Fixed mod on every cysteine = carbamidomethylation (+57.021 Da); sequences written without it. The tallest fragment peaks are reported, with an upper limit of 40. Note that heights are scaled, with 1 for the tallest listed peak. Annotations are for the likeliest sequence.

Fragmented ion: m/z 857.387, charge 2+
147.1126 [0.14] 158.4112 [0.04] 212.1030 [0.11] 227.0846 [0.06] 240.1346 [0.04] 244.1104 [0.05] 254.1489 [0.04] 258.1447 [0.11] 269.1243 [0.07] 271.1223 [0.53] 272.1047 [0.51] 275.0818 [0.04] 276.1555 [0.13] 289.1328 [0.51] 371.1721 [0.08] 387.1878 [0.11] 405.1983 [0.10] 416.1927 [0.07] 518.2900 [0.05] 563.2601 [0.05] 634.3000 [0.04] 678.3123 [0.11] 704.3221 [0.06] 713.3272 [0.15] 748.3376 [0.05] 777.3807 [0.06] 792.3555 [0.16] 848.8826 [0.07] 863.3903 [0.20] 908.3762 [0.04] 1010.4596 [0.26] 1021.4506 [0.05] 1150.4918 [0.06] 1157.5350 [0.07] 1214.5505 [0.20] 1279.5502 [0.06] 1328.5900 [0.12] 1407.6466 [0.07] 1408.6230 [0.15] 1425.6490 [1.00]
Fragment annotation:
147.11	y1
276.16	y2
405.20	y3
678.31	y5
792.36	y6
863.39	y7
1010.46	y8
1157.54	y9
1214.55	y10
1328.59	y11
1425.65	y12
713.33	y12++
777.38	y13++
289.13	b2
704.32	b6
258.14	y2-H2O
387.19	y3-H2O
1407.65	y12-H2O
1408.62	y12-NH3
271.12	b2-H2O
272.10	b2-NH3
848.88	prec-NH3++
212.10	internal-PN
269.12	internal-PNG
275.08	internal-NC
416.19	internal-PNGF
563.26	internal-PNGFF
634.30	internal-PNGFFA
ID: CKPNGFFANCIEEK (prob. 0.99)
Molecular formula: C74H112N20O23S2 | Calculated mass: 1712.7651 Da | Source protein: Serglycin (Srgn, P13609)

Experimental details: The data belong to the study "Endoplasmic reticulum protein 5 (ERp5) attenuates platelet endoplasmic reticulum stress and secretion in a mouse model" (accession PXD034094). Origin (species): Mus musculus. Experimental condition: genotype: wild type; material: platelet releasate; treatment: thrombin 0.5 U/ml; time: 5 min; sex: male. Proteins were cut into peptides with trypsin. Fragmentation by HCD; spectra measured on Q Exactive HF.